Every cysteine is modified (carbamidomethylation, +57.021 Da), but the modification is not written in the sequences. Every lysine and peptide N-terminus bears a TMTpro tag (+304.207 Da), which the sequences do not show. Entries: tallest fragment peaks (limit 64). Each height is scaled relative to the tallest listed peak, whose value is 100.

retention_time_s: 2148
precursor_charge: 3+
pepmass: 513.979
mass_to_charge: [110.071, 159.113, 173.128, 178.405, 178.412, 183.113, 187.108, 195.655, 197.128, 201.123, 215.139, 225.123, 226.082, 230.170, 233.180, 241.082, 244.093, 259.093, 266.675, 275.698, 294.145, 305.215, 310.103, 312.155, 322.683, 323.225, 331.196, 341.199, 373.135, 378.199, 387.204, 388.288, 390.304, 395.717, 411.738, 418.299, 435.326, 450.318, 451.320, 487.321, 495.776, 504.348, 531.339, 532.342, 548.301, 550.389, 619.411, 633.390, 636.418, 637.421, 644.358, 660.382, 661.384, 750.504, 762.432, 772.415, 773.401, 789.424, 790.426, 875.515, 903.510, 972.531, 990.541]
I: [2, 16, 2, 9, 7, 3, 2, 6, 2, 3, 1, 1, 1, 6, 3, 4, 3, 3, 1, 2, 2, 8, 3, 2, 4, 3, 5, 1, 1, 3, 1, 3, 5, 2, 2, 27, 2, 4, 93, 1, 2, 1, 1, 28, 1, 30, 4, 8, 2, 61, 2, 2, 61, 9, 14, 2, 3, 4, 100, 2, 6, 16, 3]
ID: INEEISVK (confidence 0.99)
Chemical formula: C56[13C]14H120N12[15N]4O21 | Bonds covered: 7 of 7 | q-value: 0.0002 | Protein match: Heterogeneous nuclear ribonucleoprotein U-like protein 1 (HNRNPUL1, Q9BUJ2) | Location: 263-270 | Measured neutral mass: 1538.915 Da | Residues whose order the peaks leave open: none
Identified fragments:
159.113 int. SV-CO
173.128 int. IS-CO
183.113 int. IS-H2O
187.108 int. SV
201.123 int. IS
226.082 int. NE-H2O
241.082 int. EE-H2O
244.093 int. NE
259.093 int. EE
275.698 y2++
305.215 tag ion
373.135 int. NEE
390.304 a1
418.299 b1
451.320 y1
504.348 a2
532.342 b2
550.389 y2
619.411 y3-H2O
633.390 a3
637.421 y3
644.358 b3-NH3
661.384 b3
750.504 y4
762.432 a4
772.415 b4-H2O
773.401 b4-NH3
790.426 b4
875.515 a5
903.510 b5
972.531 b6-H2O
990.541 b6

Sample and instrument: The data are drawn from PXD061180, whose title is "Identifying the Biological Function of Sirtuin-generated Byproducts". Species of origin: Homo sapiens. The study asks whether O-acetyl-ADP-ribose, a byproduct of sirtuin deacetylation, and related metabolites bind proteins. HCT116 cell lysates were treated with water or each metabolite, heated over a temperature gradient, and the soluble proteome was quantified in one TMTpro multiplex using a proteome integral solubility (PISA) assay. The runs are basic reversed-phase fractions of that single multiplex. Recorded for this sample: strain: HCT116; material: cell lysate; extract: soluble fraction after 48-58 °C heat gradient; multiplexed treatments: water control, O-acetyl-ADP-ribose, ADP-ribose, nicotinamide, NAD, AMP (1 mM each). enzyme=trypsin. Mass spectrometer: Orbitrap Fusion Lumos. Fragmentation method: HCD.